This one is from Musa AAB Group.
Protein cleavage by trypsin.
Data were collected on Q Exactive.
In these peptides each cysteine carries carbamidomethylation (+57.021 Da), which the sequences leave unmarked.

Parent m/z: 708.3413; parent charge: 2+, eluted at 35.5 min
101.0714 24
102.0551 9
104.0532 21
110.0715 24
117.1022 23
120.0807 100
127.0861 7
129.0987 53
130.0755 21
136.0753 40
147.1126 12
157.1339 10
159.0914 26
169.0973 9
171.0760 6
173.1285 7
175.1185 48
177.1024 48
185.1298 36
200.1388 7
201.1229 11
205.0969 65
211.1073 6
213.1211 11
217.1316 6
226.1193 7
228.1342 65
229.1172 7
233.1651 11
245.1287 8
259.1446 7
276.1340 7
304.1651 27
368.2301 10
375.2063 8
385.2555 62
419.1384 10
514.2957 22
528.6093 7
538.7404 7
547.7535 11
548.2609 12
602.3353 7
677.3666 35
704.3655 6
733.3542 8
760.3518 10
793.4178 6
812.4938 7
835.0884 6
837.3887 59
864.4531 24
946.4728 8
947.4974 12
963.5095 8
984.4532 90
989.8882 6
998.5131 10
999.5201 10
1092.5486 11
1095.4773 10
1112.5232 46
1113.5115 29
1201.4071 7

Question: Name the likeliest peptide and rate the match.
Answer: GFVQFCYEPIR
Confidence: 0.99

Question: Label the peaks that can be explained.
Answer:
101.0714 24 immonium Q
102.0551 9 immonium E
104.0532 21 ?
110.0715 24 ?
117.1022 23 ?
120.0807 100 immonium F
127.0861 7 ?
129.0987 53 ?
130.0755 21 ?
136.0753 40 immonium Y
147.1126 12 ?
157.1339 10 ?
159.0914 26 ?
169.0973 9 ?
171.0760 6 ?
173.1285 7 ?
175.1185 48 y1
177.1024 48 a2
185.1298 36 ?
200.1388 7 int. VQ-CO
201.1229 11 ?
205.0969 65 b2
211.1073 6 ?
213.1211 11 ?
217.1316 6 ?
226.1193 7 ?
228.1342 65 int. VQ
229.1172 7 ?
233.1651 11 ?
245.1287 8 ?
259.1446 7 ?
276.1340 7 int. QF
304.1651 27 b3
368.2301 10 y3-NH3
375.2063 8 ?
385.2555 62 y3
419.1384 10 ?
514.2957 22 y4
528.6093 7 ?
538.7404 7 ?
547.7535 11 y8-H2O++
548.2609 12 ?
602.3353 7 ?
677.3666 35 y5
704.3655 6 ?
733.3542 8 ?
760.3518 10 ?
793.4178 6 ?
812.4938 7 ?
835.0884 6 ?
837.3887 59 y6
864.4531 24 ?
946.4728 8 ?
947.4974 12 ?
963.5095 8 ?
984.4532 90 y7
989.8882 6 ?
998.5131 10 ?
999.5201 10 ?
1092.5486 11 ?
1095.4773 10 y8-NH3
1112.5232 46 y8
1113.5115 29 ?
1201.4071 7 ?

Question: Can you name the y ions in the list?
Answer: y1, y3, y4, y5, y6, y7 and y8.